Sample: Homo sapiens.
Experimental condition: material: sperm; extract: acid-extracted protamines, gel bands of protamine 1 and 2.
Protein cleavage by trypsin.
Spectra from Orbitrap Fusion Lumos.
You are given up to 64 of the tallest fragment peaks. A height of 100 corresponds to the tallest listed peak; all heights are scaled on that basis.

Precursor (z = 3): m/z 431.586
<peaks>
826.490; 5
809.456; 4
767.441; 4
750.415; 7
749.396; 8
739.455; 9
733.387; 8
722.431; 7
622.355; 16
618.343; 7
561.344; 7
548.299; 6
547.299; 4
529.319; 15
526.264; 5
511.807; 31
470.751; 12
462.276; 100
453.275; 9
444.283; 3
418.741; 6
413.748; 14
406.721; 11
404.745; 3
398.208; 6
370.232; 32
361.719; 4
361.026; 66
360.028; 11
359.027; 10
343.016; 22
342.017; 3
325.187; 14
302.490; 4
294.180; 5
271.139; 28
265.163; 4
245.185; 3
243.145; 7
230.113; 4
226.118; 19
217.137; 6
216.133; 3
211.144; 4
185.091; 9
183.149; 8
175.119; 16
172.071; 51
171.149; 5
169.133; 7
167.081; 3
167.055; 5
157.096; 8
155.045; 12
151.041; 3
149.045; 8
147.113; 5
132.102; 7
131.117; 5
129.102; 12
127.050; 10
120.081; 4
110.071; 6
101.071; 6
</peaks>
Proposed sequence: GNVVPSPLPTRR, 99%
Modified residues: none
Calculated monoisotopic mass: 1291.7361 Da
Share of listed intensity explained: 51%
Bond coverage: 7 of 11
Protein match: Calcium-regulated heat-stable protein 1 (CARHSP1, Q9Y2V2)
Position in protein: 36-47
Residues whose order the peaks leave open: G1-N2, P7-L8, P9-R11
Labelled peaks: b2-17 155.045, int. PS-28 157.096, int. PS-18 167.081, b2 172.071, y1 175.119, int. PL-28 183.149, int. PS 185.091, int. PL 211.144, a3 243.145, y4^2+ 265.163, b3 271.139, y6-17^2+ 361.719, y6^2+ 370.232, y7-18^2+ 404.745, y7^2+ 413.748, y8^2+ 462.276, y9^2+ 511.807, y4 529.319, y10^2+ 561.344, y6-17 722.431, y6 739.455, y7-17 809.456, y7 826.490